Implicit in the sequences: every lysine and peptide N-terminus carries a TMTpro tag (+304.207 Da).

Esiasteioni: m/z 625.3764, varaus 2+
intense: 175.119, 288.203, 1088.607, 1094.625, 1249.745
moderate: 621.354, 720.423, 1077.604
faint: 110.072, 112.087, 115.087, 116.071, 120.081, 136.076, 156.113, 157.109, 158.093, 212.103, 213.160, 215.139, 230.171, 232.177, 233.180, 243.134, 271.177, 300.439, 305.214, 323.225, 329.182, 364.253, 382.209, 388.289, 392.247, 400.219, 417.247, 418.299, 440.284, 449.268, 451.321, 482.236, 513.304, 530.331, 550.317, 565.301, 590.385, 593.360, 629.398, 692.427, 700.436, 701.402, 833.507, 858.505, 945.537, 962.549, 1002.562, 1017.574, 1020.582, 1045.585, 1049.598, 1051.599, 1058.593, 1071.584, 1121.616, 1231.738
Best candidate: SGTAVLELR
Match confidence: 99%
Mods: only the fixed ones; Molecular formula: C48[13C]7H97N13[15N]2O17; Error: +1.6 ppm; Intensity explained: 44%; Source protein: Titin (TTN, Q8WZ42); Protein's organism: Homo sapiens; Order taken from the database: none
Explained peaks:
y1+ +R 175.119
y2+ +L 288.203
y3+ +E 417.247
y4+ +L 530.331
y5+ +V 629.398
y6+ +A 700.436
y8+ +GT 858.505
b1+ +S 392.247
b2+ +G 449.268
b3+ +T 550.317
b4+ +A 621.354
b5+ +V 720.423
b6+ +L 833.507
b7+ +E 962.549
y1-H2O+ 157.109
y1-NH3+ 158.093
y2-NH3+ 271.177
y3-NH3+ 400.219
y4-NH3+ 513.304
a1+ 364.253
a4+ 593.360
a5+ 692.427
p+ 1249.745
internal GTAV 329.182
immonium R-NH3 112.087
intact tag 305.214

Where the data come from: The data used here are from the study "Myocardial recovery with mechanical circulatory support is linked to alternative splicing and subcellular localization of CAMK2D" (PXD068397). The sample originates from Homo sapiens. Digest: trypsin. The mass spectrometer was Q Exactive HF-X. Multiply charged fragments may be listed at their singly charged m/z, since the data were charge-deconvoluted.